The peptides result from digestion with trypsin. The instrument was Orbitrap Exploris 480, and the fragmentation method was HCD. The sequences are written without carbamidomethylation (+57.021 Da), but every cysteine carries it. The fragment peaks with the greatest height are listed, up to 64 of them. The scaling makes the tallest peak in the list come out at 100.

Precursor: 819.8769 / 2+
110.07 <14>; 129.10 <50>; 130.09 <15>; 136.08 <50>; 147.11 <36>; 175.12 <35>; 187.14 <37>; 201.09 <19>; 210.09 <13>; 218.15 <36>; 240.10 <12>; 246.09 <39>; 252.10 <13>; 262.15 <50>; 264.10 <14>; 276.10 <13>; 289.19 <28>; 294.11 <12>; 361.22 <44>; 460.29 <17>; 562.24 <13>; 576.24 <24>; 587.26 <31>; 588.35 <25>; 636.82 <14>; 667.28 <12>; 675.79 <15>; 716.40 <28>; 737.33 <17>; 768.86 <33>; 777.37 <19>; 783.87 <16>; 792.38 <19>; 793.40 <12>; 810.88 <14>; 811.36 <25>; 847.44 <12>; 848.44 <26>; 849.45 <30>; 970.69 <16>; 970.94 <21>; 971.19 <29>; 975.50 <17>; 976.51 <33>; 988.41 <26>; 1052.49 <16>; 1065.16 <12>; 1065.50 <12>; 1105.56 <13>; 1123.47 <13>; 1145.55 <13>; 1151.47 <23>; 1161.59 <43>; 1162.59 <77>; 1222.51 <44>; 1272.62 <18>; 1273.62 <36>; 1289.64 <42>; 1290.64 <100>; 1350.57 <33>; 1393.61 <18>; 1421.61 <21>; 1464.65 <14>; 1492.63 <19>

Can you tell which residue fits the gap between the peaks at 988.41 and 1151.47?
Observed 163.06, residue mass 163.06, matched to tyrosine (Y).

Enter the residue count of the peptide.
The peptide is 14 residues long.

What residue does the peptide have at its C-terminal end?
That is lysine (K).

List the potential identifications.
WREDTGENYAQAAK [very strong]

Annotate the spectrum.
129.10 [y(1)-H2O+]; 130.09 [y(1)-NH3+]; 136.08 [Imm-Y]; 147.11 [y(1)+]; 218.15 [y(2)+]; 289.19 [y(3)+]; 576.24 [b(9)++]; 587.26 [b(4)+]; 667.28 [b(11)-NH3++]; 675.79 [b(11)++]; 810.88 [prec-H2O++]; 811.36 [prec-NH3++]; 988.41 [b(8)+]; 1052.49 [y(10)+]; 1123.47 [a(9)+]; 1151.47 [b(9)+]; 1222.51 [b(10)+]; 1350.57 [b(11)+]; 1393.61 [a(12)+]; 1421.61 [b(12)+]; 1464.65 [a(13)+]; 1492.63 [b(13)+]

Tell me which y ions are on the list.
y1, y2, y3 and y10.